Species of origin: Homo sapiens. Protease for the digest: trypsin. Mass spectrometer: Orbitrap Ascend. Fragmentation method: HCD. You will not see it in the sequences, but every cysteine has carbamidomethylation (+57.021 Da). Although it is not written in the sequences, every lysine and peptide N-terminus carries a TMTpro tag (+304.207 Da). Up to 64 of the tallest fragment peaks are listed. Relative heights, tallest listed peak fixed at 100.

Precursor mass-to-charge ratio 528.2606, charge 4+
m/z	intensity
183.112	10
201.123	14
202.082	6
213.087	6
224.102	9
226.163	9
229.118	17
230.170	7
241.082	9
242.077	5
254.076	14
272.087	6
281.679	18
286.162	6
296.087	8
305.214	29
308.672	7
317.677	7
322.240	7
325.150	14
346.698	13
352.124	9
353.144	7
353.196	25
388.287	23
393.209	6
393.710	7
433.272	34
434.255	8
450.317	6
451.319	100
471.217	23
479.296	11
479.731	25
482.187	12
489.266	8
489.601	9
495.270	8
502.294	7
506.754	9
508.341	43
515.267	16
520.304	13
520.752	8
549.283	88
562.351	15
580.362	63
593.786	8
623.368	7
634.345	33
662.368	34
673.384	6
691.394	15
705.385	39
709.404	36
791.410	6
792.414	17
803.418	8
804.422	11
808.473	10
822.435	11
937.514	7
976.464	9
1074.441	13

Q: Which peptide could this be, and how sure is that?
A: QSNASS(ph)DVEVEEK
Assignment confidence: probable
Alternative assignments: QSNAS(ph)SDVEVEEK - unlikely
The fragments leave the site open.

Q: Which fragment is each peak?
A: {"201.12": "internal VE-CO", "202.08": "internal SN", "226.16": "y1²⁺", "229.12": "internal VE", "281.68": "y2-H2O²⁺", "305.21": "tag ion", "433.27": "b1", "451.32": "y1", "502.29": "b2-H2O", "520.30": "b2", "562.35": "y2-H2O", "580.36": "y2", "634.35": "b3", "691.39": "y3-H2O", "705.39": "b4", "709.40": "y3", "792.41": "b5", "808.47": "y4", "937.51": "y5", "976.46": "b7-H3PO4", "1074.44": "b7"}

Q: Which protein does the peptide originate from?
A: PC4 and SFRS1-interacting protein (PSIP1, O75475), residues 101 to 113.

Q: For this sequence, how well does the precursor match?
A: Error +0.4 ppm vs. calculated m/z 528.2604.

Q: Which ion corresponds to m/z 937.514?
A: m/z: 937.514 | Ion: y5 | Description: the last 5 residues (EVEEK), charge 1+